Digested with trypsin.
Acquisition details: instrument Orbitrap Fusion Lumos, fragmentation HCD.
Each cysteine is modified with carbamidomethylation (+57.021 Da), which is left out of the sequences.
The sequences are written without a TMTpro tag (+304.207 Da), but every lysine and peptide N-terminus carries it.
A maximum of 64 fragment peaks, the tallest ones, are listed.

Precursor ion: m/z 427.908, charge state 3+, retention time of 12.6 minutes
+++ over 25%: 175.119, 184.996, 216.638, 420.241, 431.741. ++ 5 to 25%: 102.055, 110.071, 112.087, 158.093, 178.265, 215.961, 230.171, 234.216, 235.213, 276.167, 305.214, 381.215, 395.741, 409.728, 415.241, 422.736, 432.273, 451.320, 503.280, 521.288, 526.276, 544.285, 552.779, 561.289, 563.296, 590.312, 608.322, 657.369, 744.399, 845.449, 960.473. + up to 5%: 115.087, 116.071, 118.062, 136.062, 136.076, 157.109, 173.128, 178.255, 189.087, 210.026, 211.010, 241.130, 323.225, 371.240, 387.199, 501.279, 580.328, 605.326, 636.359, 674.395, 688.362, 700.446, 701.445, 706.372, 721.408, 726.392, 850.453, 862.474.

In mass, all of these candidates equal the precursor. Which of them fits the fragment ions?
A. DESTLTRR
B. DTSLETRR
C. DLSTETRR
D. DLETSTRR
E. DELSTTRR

Answer: B

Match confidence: near certain
Fragment assignments:
175.119	y1
216.638	y3^2+
674.395	y5
381.215	y6^2+
862.474	y7
431.741	y7^2+
420.241	b1
521.288	b2
608.322	b3
721.408	b4
850.453	b5
157.109	y1-18
158.093	y1-17
415.241	y3-17
544.285	y4-17
657.369	y5-17
744.399	y6-17
845.449	y7-17
422.736	y7-18^2+
503.280	b2-18
590.312	b3-18
580.328	a3
189.087	internal-TS
387.199	internal-ETR
102.055	immonium E
112.087	immonium R-17
305.214	intact tag